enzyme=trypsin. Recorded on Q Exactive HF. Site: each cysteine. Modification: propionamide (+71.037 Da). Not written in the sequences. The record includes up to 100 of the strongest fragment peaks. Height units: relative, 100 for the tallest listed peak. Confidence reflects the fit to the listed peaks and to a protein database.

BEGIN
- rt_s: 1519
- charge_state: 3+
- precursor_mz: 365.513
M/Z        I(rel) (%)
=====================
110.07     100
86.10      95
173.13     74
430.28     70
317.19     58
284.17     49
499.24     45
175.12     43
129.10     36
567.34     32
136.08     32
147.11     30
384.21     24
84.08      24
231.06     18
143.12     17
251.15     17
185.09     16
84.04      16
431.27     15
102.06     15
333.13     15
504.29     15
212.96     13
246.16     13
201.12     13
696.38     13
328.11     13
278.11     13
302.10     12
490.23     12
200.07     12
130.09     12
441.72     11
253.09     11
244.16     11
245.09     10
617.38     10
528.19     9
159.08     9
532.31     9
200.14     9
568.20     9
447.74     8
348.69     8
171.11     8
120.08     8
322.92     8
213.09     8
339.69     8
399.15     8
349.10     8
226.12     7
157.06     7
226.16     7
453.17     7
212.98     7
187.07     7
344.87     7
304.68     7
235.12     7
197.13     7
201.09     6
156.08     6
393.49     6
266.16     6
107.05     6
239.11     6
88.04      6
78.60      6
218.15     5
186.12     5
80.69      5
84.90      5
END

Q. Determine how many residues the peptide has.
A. It contains 10 residues.

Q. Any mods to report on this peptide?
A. Modifications to report: none.

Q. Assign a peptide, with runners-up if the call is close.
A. PDDAEHLAAR (0.99)

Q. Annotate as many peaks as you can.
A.
175.12 y1
246.16 y2
317.19 y3
430.28 y4
567.34 y5
284.17 y5^2+
696.38 y6
348.69 y6^2+
384.21 y7^2+
441.72 y8^2+
499.24 y9^2+
213.09 b2
328.11 b3
399.15 b4
528.19 b5
333.13 b6^2+
339.69 y6-H2O^2+
490.23 y9-H2O^2+
185.09 a2
159.08 internal DA-CO
187.07 internal DA
201.09 internal AE
231.06 internal DD
251.15 internal HL
302.10 internal DDA
453.17 internal DAEH
84.04 imm(E-H2O)
86.10 imm(L/I)
88.04 imm(D)
102.06 imm(E)
110.07 imm(H)

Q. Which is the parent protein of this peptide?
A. Lambda-crystallin homolog (CRYL1, Q8SPX7), residues 292 to 301.

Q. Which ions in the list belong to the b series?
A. b2, b3, b4, b5 and b6.

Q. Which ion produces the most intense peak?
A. Ion imm(H) is the peak at m/z 110.07: the immonium ion of histidine.